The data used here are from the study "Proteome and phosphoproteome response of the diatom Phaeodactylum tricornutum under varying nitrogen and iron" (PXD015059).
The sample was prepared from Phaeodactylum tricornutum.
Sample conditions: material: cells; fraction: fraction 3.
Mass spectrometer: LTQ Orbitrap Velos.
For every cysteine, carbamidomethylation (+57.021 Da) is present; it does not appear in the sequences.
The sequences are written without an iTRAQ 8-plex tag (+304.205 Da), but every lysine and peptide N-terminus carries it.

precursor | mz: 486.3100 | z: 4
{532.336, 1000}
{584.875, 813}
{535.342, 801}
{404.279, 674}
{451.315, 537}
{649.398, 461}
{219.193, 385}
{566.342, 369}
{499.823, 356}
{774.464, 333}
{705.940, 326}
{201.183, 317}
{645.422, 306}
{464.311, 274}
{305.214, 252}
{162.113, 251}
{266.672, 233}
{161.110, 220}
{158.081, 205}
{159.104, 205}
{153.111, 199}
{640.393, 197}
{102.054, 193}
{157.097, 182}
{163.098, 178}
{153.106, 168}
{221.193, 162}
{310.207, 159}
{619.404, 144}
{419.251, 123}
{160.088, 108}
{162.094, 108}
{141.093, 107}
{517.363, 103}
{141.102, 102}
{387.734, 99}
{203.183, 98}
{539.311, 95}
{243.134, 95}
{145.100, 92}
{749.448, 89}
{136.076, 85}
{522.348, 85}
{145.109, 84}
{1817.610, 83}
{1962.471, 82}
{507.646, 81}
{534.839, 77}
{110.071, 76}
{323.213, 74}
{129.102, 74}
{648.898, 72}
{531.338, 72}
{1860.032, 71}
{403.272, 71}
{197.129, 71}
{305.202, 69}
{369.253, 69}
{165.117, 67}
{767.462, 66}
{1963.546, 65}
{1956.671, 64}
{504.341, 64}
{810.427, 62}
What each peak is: 451.32 y1 +K, 566.34 y2 +D, 499.82 y3++ +K, 535.34 y4++ +A, 584.88 y5++ +V, 649.40 y6++ +E, 705.94 y7++ +I, 404.28 b1 +V, 532.34 b2 +Q, 645.42 b3 +I, 774.46 b4 +E, 640.39 y6-H2O++, 504.34 a2, 243.13 int. IE, 102.05 imm(E), 305.21 tag ion
Possible peptides:
1. VQIEVAKDK	secure
Formula: C66[13C]21H152N21[15N]3O24
Theoretical neutral mass: 1941.2027 Da
Precursor error: +4.2 ppm
Share of listed intensity explained: 53%
Backbone bonds with an ion: 8 of 8
Precursor neutral mass: 1941.211 Da
Stretches of unproven order: none